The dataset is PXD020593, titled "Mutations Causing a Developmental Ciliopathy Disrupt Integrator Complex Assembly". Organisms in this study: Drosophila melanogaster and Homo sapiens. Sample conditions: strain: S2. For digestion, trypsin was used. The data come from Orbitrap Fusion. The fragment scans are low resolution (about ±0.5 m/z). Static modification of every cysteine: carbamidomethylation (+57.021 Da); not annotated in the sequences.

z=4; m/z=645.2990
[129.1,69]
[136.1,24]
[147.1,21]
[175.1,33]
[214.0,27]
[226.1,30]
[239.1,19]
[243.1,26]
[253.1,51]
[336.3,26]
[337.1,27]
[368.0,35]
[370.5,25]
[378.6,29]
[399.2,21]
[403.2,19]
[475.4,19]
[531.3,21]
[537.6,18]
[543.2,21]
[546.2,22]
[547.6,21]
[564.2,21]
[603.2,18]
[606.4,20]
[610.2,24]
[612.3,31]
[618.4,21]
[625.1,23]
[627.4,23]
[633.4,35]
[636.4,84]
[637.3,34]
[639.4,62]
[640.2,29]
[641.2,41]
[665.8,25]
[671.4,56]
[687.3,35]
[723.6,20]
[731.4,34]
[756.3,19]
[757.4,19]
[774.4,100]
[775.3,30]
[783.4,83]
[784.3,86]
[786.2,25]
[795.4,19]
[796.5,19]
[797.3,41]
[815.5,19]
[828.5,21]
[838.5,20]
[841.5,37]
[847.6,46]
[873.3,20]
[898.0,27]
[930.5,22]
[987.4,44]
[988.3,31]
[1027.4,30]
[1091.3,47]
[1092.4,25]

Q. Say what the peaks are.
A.
175.1 y1
403.2 y3
1091.3 y9
546.2 y9++
731.4 y12++
797.3 y13++
847.6 y14++
898.0 y15++
543.2 b4
336.3 b5++
784.3 b6
838.5 y14-H2O++
756.3 a6
610.2 y10++ or b15+++
671.4 b5 or b11-H2O++
641.2 prec-H2O++++
136.1 immonium Y
1092.4 y9 13C

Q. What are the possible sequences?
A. NYHQQLTTMNQKPQDNSM(ox)IDR
Confidence: 99%